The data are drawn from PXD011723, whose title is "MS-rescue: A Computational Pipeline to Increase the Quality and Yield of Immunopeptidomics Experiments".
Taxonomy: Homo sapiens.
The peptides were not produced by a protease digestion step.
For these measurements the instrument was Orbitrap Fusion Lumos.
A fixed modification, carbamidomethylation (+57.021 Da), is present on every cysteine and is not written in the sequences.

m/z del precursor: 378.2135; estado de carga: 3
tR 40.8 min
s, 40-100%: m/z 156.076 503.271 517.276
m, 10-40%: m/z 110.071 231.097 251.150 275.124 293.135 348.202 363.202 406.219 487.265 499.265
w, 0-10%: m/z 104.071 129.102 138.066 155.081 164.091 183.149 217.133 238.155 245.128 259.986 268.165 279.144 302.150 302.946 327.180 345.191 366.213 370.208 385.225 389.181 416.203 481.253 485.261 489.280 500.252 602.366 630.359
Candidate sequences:
  KSFPGIPLHH (confidence 0.99)
Precursor mass error: -0.2 ppm; Share of listed intensity explained: 81%; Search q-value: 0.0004; Protein match: Cyclin-dependent kinase 7 (CDK7, P50613); Protein's organism: Homo sapiens; Neutral mass: 1131.619 Da; Order not fixed by the main ion series: K1-F3, P4-G5
Interpreted peaks: 110.07 is imm H | 138.07 is y1-H2O | 155.08 is int(PG) | 156.08 is y1 | 217.13 is int(FP-CO) | 245.13 is int(FP) | 251.15 is int(LH) | 268.17 is int(PGI) | 275.12 is y2-H2O | 293.14 is y2 | 302.15 is int(FPG) | 345.19 is b3-H2O | 348.20 is int(PLH) | 363.20 is b3 | 389.18 is int(SFPG) | 406.22 is y3 | 485.26 is y4-H2O | 489.28 is b9²⁺ | 499.27 is b5-H2O | 500.25 is b5-NH3 | 503.27 is y4 | 517.28 is b5 | 602.37 is a6 | 630.36 is b6